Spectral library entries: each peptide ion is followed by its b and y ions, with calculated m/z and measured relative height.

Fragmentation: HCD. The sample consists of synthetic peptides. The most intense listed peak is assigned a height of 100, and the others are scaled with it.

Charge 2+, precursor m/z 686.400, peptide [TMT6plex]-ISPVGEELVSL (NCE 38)
132.102 7 y1
219.134 24 y2
318.202 2 y3
343.254 9 b1
430.286 17 b2
431.286 2 y4
527.339 1 b3
626.407 50 b4
683.429 27 b5
812.472 41 b6
941.514 100 b7
942.514 31 y9
1054.598 27 b8
1153.667 3 b9

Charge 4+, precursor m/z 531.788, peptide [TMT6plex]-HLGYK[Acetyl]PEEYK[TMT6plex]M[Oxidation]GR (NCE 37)
175.119 6 y1
184.118 3 b1^2+
232.140 4 y2
240.660 4 b2^2+
269.171 15 b3^2+
350.703 2 b4^2+
367.229 63 b1
368.720 2 y4^2+
418.883 14 y8^3+
435.755 11 b5^2+
450.252 7 y5^2+
475.585 3 y9^3+
480.313 24 b2
514.773 14 y6^2+
537.335 44 b3
548.803 1 b7^2+
579.295 14 y7^2+
627.821 100 y8^2+
700.398 28 b4
712.874 5 y9^2+
794.406 1 y10^2+
822.916 1 y11^2+
870.503 6 b5

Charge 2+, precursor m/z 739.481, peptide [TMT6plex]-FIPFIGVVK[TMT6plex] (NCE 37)
376.276 36 y1
377.239 100 b1
475.344 19 y2
490.323 82 b2
494.823 4 y7^2+
551.365 2 y8^2+
574.413 6 y3
587.375 2 b3
631.434 28 y4
734.444 10 b4
744.518 12 y5
847.528 5 b5
891.586 7 y6
904.549 6 b6
988.639 94 y7
1003.618 5 b7
1101.723 7 y8
1102.686 6 b8

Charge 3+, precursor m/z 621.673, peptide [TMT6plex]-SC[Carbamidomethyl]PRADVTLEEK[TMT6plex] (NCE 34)
317.202 3 b1
365.697 8 b4^2+
376.276 20 y1
401.216 2 b5^2+
458.729 100 b6^2+
477.233 10 b2
505.318 18 y2
508.263 6 b7^2+
558.787 8 b8^2+
615.329 10 b9^2+
634.361 24 y3
679.850 13 b10^2+
693.893 5 y10^2+
730.387 3 b4
744.372 11 b11^2+
747.445 11 y4
773.908 2 y11^2+
848.493 11 y5
916.451 2 b6
947.561 19 y6
1133.625 3 y8

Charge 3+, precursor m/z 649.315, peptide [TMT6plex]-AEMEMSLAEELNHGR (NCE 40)
175.119 13 y1
232.140 14 y2
242.125 2 y4^2+
298.667 1 y5^2+
301.207 10 b1
363.188 1 y6^2+
369.199 14 y3
427.709 1 y7^2+
430.250 34 b2
463.228 1 y8^2+
483.242 16 y4
561.290 38 b3
563.286 2 y10^2+
596.326 25 y5
690.333 100 b4
725.369 23 y6
821.373 33 b5
823.369 2 y14^2+
854.411 26 y7
908.406 40 b6
925.449 34 y8
1021.490 5 b7
1038.533 6 y9
1092.527 2 b8
1125.565 6 y10
1256.605 1 y11

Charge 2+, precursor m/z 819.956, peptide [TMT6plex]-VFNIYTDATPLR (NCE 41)
175.119 66 y1
288.203 3 y2
329.239 72 b1
385.256 29 y3
476.307 32 b2
486.303 7 y4
557.341 100 y5
590.350 79 b3
672.367 7 y6
703.434 48 b4
773.415 7 y7
866.497 14 b5
936.479 12 y8
967.545 4 b6
1049.563 5 y9
1082.572 21 b7
1153.609 6 b8
1163.605 6 y10
1254.657 2 b9
1310.674 14 y11
1464.794 3 b11